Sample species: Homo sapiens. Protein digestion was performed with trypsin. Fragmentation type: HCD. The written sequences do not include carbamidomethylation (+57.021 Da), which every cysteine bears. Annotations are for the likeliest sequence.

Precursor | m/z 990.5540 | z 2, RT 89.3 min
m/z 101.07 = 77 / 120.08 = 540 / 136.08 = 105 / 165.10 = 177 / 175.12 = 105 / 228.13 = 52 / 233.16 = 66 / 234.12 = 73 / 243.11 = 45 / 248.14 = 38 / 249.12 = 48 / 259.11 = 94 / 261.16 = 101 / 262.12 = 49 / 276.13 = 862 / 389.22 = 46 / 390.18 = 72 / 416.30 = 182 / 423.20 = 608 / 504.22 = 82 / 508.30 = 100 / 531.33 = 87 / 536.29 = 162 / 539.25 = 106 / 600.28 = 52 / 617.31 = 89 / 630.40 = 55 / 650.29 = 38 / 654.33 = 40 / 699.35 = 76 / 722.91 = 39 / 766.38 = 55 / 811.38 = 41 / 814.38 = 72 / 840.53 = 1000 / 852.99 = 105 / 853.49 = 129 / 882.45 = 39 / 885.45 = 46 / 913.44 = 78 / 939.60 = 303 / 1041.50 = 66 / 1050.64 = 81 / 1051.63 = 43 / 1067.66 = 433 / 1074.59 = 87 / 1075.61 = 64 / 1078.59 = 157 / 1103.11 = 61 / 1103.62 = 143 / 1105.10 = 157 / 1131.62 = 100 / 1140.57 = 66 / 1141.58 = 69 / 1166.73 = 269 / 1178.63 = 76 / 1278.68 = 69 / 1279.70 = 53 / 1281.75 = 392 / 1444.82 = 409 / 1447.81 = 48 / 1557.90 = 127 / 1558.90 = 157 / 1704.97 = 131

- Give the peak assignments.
  175.12 is y1; 416.30 is y3; 531.33 is y4; 630.40 is y5; 840.53 is y7; 939.60 is y8; 1067.66 is y9; 1166.73 is y10; 1281.75 is y11; 1444.82 is y12; 722.91 is y12^2+; 1557.90 is y13; 1704.97 is y14; 852.99 is y14^2+; 276.13 is b2; 423.20 is b3; 536.29 is b4; 699.35 is b5; 814.38 is b6; 913.44 is b7; 1041.50 is b8; 1140.57 is b9; 1050.64 is y9-17; 259.11 is b2-17; 248.14 is a2; 508.30 is a4; 885.45 is a7; 228.13 is internal VQ; 233.16 is internal FL-28; 261.16 is internal FL; 389.22 is internal QFL; 539.25 is internal FLYD; 101.07 is imm(Q); 120.08 is imm(F); 136.08 is imm(Y); 853.49 is y14^2+ isotope; 1141.58 is b9 isotope; 1558.90 is y13 isotope

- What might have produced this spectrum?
  - FQFLYDVQVPIVDKIR | 99%

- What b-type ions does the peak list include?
  b2, b3, b4, b5, b6, b7, b8 and b9.